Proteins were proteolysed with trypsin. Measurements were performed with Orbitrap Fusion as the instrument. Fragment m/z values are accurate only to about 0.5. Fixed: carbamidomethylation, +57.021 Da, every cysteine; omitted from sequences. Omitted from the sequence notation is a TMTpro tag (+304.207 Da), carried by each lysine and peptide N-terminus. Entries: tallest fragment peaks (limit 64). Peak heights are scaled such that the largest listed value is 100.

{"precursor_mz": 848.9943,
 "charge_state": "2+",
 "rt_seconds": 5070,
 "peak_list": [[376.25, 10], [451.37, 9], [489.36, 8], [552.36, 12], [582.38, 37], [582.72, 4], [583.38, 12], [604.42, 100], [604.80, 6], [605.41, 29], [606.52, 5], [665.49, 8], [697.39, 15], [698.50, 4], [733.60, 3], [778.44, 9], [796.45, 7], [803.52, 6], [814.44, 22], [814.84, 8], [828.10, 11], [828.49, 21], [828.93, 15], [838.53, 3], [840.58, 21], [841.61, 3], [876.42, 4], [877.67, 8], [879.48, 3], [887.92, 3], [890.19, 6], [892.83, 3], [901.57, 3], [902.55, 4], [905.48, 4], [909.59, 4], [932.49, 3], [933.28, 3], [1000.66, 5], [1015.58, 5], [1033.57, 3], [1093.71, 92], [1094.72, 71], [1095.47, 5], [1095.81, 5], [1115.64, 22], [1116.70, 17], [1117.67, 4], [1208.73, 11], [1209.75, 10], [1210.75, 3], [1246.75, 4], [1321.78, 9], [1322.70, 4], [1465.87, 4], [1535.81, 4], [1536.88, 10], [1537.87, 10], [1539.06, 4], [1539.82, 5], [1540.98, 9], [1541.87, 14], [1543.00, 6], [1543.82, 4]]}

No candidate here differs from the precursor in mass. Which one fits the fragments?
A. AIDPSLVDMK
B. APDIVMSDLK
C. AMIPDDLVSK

The answer is A. b and y ions matched to peaks: 16 for A, 4 for B and 4 for C.

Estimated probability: 99%
Peak assignments:
b_1	376.25
y_1	451.37
b_2	489.36
y_2	582.38
b_3	604.42
y_8 2+	604.80
y_3	697.39
y_3 isotope	698.50
y_4-H2O	778.44
y_4	796.45
b_6	901.57
y_5	909.59
b_7	1000.66
y_7	1093.71
y_7 isotope	1094.72
b_8	1115.64
b_8 isotope	1116.70
y_8	1208.73
y_8 isotope	1209.75
b_9	1246.75
y_9	1321.78
y_9 isotope	1322.70